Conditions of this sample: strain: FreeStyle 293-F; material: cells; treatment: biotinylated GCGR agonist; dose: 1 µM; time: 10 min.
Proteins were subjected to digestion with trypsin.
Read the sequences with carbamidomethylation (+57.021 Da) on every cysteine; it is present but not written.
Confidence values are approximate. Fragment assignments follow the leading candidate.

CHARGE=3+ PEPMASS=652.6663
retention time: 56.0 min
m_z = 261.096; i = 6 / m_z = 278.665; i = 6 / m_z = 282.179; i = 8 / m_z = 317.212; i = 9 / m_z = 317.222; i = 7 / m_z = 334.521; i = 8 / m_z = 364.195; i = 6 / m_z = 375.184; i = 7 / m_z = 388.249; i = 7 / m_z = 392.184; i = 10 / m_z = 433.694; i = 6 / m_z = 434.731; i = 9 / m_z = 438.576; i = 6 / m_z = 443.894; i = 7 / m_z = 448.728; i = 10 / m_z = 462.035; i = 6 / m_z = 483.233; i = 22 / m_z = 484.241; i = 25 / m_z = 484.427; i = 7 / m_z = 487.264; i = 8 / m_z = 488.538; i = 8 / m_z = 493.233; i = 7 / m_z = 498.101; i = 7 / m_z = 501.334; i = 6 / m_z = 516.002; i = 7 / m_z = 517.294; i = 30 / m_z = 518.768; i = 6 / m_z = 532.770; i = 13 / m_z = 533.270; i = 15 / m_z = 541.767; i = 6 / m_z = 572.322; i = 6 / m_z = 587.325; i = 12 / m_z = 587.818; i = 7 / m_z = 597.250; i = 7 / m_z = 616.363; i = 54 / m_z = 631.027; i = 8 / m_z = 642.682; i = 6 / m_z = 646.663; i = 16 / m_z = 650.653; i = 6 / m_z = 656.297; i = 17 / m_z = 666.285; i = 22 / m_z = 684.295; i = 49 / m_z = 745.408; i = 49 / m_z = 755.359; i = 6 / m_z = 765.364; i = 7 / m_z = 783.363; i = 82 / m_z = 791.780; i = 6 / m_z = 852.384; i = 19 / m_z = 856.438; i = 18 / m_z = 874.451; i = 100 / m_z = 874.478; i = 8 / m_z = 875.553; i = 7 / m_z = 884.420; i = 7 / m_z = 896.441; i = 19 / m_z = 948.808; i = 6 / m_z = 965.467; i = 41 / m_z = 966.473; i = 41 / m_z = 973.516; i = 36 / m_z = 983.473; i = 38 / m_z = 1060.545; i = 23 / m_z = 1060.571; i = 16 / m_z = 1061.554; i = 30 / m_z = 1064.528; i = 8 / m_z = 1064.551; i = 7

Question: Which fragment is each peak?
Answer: 317.222 -> y3+, 388.249 -> y4+, 517.294 -> y5+, 616.363 -> y6+, 745.408 -> y7+, 874.451 -> y8+, 973.516 -> y9+, 487.264 -> y9++, 1060.545 -> y10+, 587.325 -> y11++, 684.295 -> b7+, 783.363 -> b8+, 392.184 -> b8++, 896.441 -> b9+, 448.728 -> b9++, 983.473 -> b10+, 541.767 -> b11++, 856.438 -> y8-H2O+, 666.285 -> b7-H2O+, 765.364 -> b8-H2O+, 965.467 -> b10-H2O+, 483.233 -> b10-H2O++, 1064.528 -> b11-H2O+, 532.770 -> b11-H2O++, 656.297 -> a7+, 646.663 -> p-H2O+++, 533.270 -> b11-H2O++ 13C, 966.473 -> b10-H2O+ 13C, 1061.554 -> y10+ 13C

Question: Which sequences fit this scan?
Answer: ESSHSGVVLSVEEVEAGLK
P(correct): 0.99
Runners-up: none

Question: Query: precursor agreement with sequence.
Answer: The mass error is -3.9 ppm, as the calculated m/z is 652.6689.

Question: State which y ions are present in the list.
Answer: y3, y4, y5, y6, y7, y8, y9, y10 and y11.

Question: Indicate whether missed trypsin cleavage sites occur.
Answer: Missed sites: 0.